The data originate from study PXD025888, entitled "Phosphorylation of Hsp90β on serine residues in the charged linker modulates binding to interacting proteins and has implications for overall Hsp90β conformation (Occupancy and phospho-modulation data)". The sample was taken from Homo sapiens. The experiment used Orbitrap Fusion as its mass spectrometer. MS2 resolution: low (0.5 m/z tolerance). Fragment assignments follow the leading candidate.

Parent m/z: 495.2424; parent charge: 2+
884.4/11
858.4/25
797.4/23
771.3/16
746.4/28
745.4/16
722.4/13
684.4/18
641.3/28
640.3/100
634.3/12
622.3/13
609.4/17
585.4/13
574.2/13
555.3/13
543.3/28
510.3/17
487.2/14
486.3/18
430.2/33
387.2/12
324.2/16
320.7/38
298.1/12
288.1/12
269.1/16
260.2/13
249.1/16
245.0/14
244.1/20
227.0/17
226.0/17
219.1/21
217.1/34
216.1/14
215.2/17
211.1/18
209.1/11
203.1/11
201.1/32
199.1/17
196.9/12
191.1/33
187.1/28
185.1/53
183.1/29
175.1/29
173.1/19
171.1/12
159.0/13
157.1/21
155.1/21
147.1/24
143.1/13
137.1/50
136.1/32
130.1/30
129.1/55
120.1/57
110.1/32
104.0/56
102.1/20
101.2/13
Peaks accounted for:
185.1  y1
191.1  a2
201.1  b2-18
219.1  b2
320.7  y6^2
430.2  y4
486.3  p-18^2
543.3  y5
622.3  y6-18
640.3  y6
641.3  y6 13C
771.3  y7
858.4  y8
Shortlist:
  MSMPIASSR(+10.01): high
Modified residues: a heavy SILAC label on R9
Chemical formula: C33[13C]6H70N8[15N]4O13S2
Mass error: -0.7 ppm
Cleavages seen: 6 of 8
From protein: ATP-dependent RNA helicase DHX33 (DHX33, Q9H6R0)
Position in protein: 606-614
Organism: Homo sapiens
Order taken from the database: A6-S8